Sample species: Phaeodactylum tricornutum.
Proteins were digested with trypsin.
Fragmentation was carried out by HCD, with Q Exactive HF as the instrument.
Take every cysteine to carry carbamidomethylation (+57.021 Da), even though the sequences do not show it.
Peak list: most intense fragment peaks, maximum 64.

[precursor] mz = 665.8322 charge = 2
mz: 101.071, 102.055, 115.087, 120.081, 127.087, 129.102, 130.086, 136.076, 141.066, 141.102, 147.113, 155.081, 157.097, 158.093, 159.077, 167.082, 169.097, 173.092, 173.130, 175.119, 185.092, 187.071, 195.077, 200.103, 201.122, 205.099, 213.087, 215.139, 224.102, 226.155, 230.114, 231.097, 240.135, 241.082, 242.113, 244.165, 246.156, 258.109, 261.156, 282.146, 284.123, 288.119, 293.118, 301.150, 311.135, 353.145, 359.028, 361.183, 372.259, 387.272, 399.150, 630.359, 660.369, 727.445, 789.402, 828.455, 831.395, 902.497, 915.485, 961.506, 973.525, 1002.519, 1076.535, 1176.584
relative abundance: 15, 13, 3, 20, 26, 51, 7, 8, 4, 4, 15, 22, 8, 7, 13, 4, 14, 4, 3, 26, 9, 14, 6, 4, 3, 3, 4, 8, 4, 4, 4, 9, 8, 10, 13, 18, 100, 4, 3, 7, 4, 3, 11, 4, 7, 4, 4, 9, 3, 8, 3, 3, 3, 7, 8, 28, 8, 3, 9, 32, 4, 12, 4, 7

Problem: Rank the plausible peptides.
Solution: GPSSSSPASVLDAR (firm, 99%)

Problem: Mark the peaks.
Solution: 246.16 = y2; 828.46 = y8; 175.12 = y1; 127.09 = a2; 155.08 = b2; 242.11 = b3; 1002.52 = y10; 361.18 = y3; 915.49 = y9; 1176.58 = y12; 158.09 = y1-NH3; 311.14 = b4-H2O; 224.10 = b3-H2O; 660.37 = y6

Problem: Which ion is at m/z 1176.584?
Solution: m/z 1176.584 represents y12, namely the last 12 residues (SSSSPASVLDAR), charge 1+.